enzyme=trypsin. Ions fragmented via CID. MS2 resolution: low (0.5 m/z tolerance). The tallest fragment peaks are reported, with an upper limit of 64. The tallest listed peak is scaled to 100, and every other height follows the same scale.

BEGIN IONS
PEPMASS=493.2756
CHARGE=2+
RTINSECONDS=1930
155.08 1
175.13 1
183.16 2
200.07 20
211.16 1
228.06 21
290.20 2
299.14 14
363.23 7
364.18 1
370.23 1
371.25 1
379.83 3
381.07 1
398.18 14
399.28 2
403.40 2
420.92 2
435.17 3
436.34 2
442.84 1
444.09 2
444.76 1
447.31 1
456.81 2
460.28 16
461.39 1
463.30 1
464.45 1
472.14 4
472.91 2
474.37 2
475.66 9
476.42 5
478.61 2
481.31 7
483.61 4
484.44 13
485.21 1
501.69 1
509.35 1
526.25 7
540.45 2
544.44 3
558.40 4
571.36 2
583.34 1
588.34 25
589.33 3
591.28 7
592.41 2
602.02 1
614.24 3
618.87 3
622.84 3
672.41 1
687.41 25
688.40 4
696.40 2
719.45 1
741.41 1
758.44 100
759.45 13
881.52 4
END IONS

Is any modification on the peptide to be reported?
No, nothing to report.

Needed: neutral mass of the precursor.
Neutral mass = 2 × (m/z − 1.00728) = 984.537 Da.

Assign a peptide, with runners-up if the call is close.
NIAVQGIDR
Estimated confidence: almost certain, 99%

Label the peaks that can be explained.
758.44,y7
588.34,y5
687.41,y6
228.06,b2
200.07,a2
460.28,y4
398.18,b4
299.14,b3
484.44,prec-H2O^2+
759.45,y7 isotope
526.25,b5
688.40,y6 isotope
589.33,y5 isotope
379.83,y7^2+
290.20,y2
696.40,b7
399.28,b4 isotope
461.39,y4 isotope

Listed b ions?
b2, b3, b4, b5 and b7.

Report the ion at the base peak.
At m/z 758.44: y7, corresponding to the last 7 residues (AVQGIDR), charge 1+.

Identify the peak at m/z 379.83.
Identity of m/z 379.83: y7^2+ - the last 7 residues (AVQGIDR), charge 2+.